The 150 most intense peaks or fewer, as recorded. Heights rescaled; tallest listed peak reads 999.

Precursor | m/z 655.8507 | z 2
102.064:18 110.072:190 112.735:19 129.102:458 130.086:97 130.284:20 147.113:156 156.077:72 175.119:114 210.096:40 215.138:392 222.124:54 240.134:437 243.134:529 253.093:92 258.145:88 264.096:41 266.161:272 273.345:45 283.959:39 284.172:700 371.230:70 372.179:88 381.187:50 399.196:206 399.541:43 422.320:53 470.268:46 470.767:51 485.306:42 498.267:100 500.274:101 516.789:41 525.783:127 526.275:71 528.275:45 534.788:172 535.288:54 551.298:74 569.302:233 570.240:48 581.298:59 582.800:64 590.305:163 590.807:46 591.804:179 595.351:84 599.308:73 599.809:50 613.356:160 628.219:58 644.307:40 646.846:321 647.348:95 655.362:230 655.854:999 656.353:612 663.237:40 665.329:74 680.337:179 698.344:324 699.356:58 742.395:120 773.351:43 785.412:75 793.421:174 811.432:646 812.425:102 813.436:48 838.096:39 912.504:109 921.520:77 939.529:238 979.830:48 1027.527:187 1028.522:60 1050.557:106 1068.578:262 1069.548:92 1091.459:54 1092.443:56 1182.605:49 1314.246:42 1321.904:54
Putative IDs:
- LEEKLEAVDHK, probability 0.99
Modifications: none
Elemental formula: C57H95N15O20
Error: -0.7 ppm
Share of listed intensity explained: 82%
Bond coverage: 10 of 10
Order not fixed by the main ion series: none
Peak identities:
- 110.072: imm H
- 129.102: y1-H2O
- 130.086: y1-NH3
- 147.113: y1
- 215.138: a2
- 240.134: EK-H2O internal
- 243.134: b2
- 253.093: DH internal
- 258.145: EK internal
- 266.161: y2-H2O
- 284.172: y2
- 371.230: EKL internal
- 372.179: b3
- 381.187: y3-H2O
- 399.196: y3
- 470.268: y8²⁺
- 470.767: y8²⁺ 13C
- 498.267: y4
- 500.274: b4
- 525.783: y9-H2O²⁺
- 526.275: y9-NH3²⁺
- 534.788: y9²⁺
- 535.288: y9²⁺ 13C
- 551.298: y5-H2O
- 569.302: y5
- 582.800: b10²⁺
- 590.305: y10-H2O²⁺
- 590.807: y10-H2O²⁺ 13C
- 595.351: b5-H2O
- 599.308: y10²⁺
- 599.809: y10²⁺ 13C
- 613.356: b5
- 646.846: precursor-H2O²⁺
- 647.348: precursor-H2O²⁺ 13C
- 655.854: precursor²⁺
- 656.353: precursor²⁺ 13C
- 680.337: y6-H2O
- 698.344: y6
- 742.395: b6
- 793.421: y7-H2O
- 811.432: y7
- 912.504: b8
- 921.520: y8-H2O
- 939.529: y8
- 1027.527: b9
- 1028.522: b9 13C
- 1050.557: y9-H2O
- 1068.578: y9

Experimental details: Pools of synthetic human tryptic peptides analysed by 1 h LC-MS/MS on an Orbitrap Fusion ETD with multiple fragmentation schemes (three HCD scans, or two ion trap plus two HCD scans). The sample: run type: standard. How were the ions fragmented? By HCD. Source: synthetic peptides.